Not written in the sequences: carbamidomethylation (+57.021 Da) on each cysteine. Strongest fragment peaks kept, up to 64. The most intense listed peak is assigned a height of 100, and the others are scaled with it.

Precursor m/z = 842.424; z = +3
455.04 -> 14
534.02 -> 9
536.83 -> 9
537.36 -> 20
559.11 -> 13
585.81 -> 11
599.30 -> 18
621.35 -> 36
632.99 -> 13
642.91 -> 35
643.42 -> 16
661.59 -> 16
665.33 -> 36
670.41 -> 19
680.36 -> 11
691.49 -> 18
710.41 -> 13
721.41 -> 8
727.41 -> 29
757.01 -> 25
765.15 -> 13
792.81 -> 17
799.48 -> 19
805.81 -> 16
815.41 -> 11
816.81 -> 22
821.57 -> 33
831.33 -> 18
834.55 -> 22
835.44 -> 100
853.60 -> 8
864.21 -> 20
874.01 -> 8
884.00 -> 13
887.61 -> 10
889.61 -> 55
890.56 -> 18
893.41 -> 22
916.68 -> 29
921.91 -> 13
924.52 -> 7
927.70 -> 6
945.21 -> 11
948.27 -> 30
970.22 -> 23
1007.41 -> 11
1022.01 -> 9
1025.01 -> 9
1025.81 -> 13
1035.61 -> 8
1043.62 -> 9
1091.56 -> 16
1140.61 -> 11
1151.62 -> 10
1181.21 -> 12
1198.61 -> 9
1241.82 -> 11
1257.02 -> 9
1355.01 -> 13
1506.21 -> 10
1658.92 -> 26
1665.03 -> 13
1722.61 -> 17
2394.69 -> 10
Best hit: NLGQASIDLTALSPAPDLTIEEEK - highly likely, 90%
Elemental formula: C109H181N27O41
Theoretical neutral mass: 2524.2908 Da
Bond coverage: 11 of 23
Fragment matches: b18++ (889.61), y11++ (621.35), y12++ (665.33), b13++ (642.91), y14++ (757.01), y9++ (537.36), y16++ (864.21), b8 (799.48), b14++ (691.49), b12++ (599.30), y17++ (921.91), b17 (1665.03), b23-H2O++ (1181.21), y11 (1241.82), y22-H2O++ (1140.61), y19++ (1022.01), y13++ (721.41)

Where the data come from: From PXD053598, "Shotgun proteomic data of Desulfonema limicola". Species of origin: Desulfonema limicola str. Jadebusen. Sample details: strain: Jadebusen; material: cells; extract: whole-cell urea/thiourea lysate, tryptic in-solution digest (shotgun). Enzyme: trypsin. Spectra from Bruker Daltonics amaZon series. The fragment scans are low resolution (about ±0.5 m/z).